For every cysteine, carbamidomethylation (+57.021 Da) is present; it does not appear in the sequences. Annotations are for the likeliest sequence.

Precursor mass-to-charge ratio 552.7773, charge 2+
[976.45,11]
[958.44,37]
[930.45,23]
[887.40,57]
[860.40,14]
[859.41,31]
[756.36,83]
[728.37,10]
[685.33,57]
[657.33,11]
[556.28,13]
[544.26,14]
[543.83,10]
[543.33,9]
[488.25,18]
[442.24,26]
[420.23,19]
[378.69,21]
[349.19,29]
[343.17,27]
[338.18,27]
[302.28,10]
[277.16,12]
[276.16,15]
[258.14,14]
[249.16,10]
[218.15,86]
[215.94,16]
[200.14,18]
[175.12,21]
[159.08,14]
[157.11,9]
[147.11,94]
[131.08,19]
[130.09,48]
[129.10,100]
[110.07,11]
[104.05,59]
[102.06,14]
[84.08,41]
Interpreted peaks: {"147.11": "y1 +K", "218.15": "y2 +A", "349.19": "y3 +M", "420.23": "y4 +A", "442.24": "b4", "556.28": "b5 +N", "685.33": "b6 +E", "343.17": "b6^2+", "756.36": "b7 +A", "378.69": "b7^2+", "887.40": "b8 +M", "958.44": "b9 +A", "129.10": "y1-18", "130.09": "y1-17", "200.14": "y2-18", "657.33": "a6", "728.37": "a7", "859.41": "a8", "930.45": "a9", "544.26": "precursor-17^2+", "84.08": "imm K-17", "102.06": "imm E", "104.05": "imm M"}
Possible identities:
1) RVADNEAMAK (prob. 99%)
Chemical formula: C44H77N15O16S | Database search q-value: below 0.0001 | Neutral mass: 1103.540 Da | Order not fixed by the main ion series: R1-D4

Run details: Cleaved with trypsin. Data were collected with HCD fragmentation on Q Exactive HF-X.